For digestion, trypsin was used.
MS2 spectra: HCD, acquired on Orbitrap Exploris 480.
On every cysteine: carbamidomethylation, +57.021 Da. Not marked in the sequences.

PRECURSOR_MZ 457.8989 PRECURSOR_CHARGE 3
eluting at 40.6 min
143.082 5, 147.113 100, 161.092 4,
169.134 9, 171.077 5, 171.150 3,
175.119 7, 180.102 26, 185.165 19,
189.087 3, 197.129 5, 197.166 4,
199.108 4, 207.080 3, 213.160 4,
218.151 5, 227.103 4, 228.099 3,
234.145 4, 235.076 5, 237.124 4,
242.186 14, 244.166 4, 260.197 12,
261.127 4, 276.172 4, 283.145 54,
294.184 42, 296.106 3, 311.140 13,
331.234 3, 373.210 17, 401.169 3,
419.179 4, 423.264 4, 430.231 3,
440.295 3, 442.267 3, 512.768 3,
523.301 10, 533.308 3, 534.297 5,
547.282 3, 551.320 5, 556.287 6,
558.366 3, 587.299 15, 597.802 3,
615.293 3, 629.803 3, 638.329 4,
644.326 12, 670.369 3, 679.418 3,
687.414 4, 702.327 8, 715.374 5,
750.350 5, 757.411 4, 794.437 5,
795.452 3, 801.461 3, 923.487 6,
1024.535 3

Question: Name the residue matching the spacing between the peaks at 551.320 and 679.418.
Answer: The observed gap, 128.098, agrees with the residue mass of lysine (K), 128.095.

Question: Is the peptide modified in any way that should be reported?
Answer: Yes (oxidation on M2).

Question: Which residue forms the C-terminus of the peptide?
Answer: Residue: lysine (K).

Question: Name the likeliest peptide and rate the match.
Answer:
1. IM[+15.9949]STEDKQYLK (99%)

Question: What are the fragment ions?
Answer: 147.113 = y1, 242.186 = y2-H2O, 260.197 = y2, 923.487 = y7, 556.287 = y9^2, 794.437 = y6, 197.129 = b2-CH4SO, 534.297 = y4-NH3, 551.320 = y4, 423.264 = y3, 261.127 = b2, 679.418 = y5, 1024.535 = y8, 597.802 = y10-CH4SO^2, 629.803 = y10^2, 547.282 = y9-H2O^2, 512.768 = y8^2, 533.308 = y4-H2O

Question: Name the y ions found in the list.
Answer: y1, y2, y3, y4, y5, y6, y7, y8, y9 and y10.

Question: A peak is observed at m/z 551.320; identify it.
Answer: Peak at m/z 551.320, assigned y4: the last 4 residues (QYLK), charge 1+.

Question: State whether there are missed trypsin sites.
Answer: The enzyme failed to cut after K7, giving a count of 1.

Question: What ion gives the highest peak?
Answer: The peak at m/z 147.113 is y1: the last residue (K), charge 1+.